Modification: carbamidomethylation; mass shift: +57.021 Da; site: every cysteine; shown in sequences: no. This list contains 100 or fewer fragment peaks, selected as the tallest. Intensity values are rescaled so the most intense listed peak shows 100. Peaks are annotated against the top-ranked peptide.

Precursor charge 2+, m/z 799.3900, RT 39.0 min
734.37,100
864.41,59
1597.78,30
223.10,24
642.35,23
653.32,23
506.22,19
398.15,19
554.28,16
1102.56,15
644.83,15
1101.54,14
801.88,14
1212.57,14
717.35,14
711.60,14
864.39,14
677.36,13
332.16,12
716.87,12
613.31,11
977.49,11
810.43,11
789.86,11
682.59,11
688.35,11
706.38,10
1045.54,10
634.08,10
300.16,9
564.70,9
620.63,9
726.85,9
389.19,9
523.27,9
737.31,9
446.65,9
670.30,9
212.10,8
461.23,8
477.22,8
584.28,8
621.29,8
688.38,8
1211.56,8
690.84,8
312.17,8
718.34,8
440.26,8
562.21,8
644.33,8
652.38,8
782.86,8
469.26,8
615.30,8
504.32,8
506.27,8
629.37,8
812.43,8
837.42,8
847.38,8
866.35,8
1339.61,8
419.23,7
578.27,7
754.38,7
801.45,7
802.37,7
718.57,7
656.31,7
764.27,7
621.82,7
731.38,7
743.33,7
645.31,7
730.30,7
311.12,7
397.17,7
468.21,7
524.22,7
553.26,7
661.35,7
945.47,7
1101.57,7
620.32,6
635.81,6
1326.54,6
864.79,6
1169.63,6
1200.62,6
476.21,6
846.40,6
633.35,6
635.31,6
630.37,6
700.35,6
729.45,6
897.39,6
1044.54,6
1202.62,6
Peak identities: y2 311.12, b3-H2O 389.19, y3 398.15, b5 621.29, y6-H2O 635.31, b12-NH3^2+ 635.81, b12^2+ 644.33, y6 653.32, a6 706.38, b6-NH3 717.35, b6 734.37, y8-H2O 846.40, y8-NH3 847.38, y8 864.41, b8 945.47, y9 977.49, b9 1044.54, b10 1101.57, b11 1200.62, parent 1597.78
Peptide call: KYDDVLPNVGVSYE
Confidence: confident, 99%
Calculated monoisotopic mass: 1596.7672 Da
Matched intensity: 32%
Bonds covered: 7 of 13
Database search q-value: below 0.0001
Protein's organism: Caulobacter vibrioides
Neutral mass: 1596.765 Da
Termini: one end was not made by the enzyme

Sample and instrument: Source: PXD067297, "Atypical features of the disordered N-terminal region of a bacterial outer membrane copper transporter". Origin (species): Caulobacter vibrioides NA1000. Conditions of this sample: strain: NA1000; medium: PYE. The sample was digested using trypsin. Recorded on timsTOF Pro.